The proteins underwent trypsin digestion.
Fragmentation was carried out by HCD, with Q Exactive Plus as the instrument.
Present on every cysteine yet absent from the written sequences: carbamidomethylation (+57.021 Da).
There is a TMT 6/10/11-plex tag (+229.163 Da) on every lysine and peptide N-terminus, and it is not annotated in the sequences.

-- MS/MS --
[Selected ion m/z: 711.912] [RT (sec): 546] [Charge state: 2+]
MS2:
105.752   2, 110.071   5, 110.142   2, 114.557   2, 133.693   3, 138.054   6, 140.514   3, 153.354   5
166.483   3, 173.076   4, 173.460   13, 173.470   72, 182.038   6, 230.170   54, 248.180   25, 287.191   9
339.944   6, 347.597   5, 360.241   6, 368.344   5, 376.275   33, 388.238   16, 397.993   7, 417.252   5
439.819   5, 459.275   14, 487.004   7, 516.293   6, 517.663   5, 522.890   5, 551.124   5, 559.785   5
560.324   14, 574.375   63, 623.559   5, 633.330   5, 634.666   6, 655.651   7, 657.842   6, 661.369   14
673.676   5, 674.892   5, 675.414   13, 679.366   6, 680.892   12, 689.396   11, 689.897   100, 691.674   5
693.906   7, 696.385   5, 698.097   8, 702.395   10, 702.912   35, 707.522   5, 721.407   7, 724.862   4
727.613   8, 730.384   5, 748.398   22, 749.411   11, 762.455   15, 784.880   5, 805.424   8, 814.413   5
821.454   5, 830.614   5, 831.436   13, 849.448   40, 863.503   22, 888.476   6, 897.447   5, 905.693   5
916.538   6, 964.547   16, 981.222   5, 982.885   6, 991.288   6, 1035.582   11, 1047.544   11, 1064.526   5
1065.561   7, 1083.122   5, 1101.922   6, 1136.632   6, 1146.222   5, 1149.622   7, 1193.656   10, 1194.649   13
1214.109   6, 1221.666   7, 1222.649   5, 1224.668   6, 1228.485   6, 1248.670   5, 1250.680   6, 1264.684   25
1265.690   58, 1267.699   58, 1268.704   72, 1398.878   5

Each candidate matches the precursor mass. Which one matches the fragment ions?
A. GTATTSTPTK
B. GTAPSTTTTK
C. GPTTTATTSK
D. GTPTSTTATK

A
How many b and y ions does each candidate match? 15 for A, 8 for B, 4 for C and 6 for D.

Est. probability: 99%
Matched peaks:
376.275  y1+
574.375  y3+
762.455  y5+
863.503  y6+
964.547  y7+
1035.582  y8+
1136.632  y9+
287.191  b1+
388.238  b2+
459.275  b3+
560.324  b4+
661.369  b5+
748.398  b6+
849.448  b7+
1047.544  b9+
730.384  b6-H2O+
831.436  b7-H2O+
360.241  a2+
821.454  a7+
702.912  parent-H2O++
230.170  whole tag